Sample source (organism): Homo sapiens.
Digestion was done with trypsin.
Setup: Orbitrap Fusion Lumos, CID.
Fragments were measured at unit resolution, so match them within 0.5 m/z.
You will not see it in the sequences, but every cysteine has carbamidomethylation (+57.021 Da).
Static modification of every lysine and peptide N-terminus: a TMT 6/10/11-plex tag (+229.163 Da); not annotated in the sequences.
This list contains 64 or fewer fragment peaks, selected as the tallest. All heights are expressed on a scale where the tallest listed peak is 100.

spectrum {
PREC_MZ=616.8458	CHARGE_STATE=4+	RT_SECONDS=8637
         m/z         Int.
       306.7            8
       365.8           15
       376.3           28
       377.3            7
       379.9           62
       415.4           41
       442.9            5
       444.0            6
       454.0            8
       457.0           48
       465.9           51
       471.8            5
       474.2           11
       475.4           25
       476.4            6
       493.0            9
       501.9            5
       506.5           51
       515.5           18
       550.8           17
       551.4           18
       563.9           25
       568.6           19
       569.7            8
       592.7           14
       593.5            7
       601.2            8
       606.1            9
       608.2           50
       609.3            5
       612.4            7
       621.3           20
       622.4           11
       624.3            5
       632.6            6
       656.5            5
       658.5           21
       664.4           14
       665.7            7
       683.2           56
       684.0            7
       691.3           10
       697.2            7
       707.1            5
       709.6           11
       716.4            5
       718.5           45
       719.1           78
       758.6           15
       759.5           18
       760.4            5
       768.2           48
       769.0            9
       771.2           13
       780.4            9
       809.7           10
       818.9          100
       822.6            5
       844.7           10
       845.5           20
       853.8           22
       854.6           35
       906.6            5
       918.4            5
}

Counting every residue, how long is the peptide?
A total of 17 residues.

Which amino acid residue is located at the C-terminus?
Lysine, symbol K.

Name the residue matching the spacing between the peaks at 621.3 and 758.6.
Delta = 137.3; match: histidine (H) (residue mass 137.1).

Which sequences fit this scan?
IMFHATVATQTQFFHVK (99%)

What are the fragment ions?
306.7 y(3) 2+, 376.3 y(1), 377.3 y(1) isotope, 379.9 b(4) 2+, 415.4 b(5) 2+, 454.0 y(5) 2+, 465.9 b(6) 2+, 474.2 b(2), 475.4 y(2), 476.4 y(2) isotope, 515.5 b(7) 2+, 550.8 b(8) 2+, 568.6 y(7) 2+, 621.3 b(3), 664.4 y(15) 3+ or b(15) 3+, 683.2 y(9) 2+, 718.5 y(10) 2+, 758.6 b(4), 759.5 y(4), 760.4 y(4) isotope, 768.2 y(11) 2+, 771.2 b(12)-H2O 2+, 818.9 y(12) 2+, 853.8 b(13) 2+ or y(13) 2+, 906.6 y(5)

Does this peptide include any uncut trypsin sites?
No site was missed.

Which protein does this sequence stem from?
Gamma-interferon-inducible protein 16 (IFI16, Q16666), residues 227 to 243.